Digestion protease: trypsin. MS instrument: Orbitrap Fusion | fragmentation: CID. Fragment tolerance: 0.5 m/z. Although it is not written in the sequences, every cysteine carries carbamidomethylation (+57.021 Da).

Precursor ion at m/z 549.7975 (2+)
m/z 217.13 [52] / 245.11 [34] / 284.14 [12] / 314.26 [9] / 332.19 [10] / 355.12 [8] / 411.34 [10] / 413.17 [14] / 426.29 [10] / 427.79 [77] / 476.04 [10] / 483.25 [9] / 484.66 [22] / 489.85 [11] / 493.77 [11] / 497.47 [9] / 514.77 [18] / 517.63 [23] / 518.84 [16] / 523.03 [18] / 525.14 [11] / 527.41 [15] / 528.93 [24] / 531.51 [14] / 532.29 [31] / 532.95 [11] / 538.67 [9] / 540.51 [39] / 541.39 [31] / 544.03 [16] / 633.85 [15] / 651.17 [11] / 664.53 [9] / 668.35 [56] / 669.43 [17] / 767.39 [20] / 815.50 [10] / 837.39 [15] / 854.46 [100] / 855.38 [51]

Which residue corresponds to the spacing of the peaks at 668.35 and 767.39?
Difference 99.04, in line with valine (V) (residue mass 99.07).

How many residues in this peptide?
11 residues in total.

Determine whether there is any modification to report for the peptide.
No reportable modification.

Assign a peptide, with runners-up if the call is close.
1. MISVNGAAAHK	0.99

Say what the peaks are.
{"a2": 217.13, "b2": 245.11, "y2": 284.14, "b3": 332.19, "y3": 355.12, "b4-H2O": 413.17, "y4": 426.29, "y9++": 427.79, "precursor-H2O++": 540.51, "y7": 668.35, "y7 isotope": 669.43, "y8": 767.39, "b9": 815.50, "y9-NH3": 837.39, "y9": 854.46, "y9 isotope": 855.38}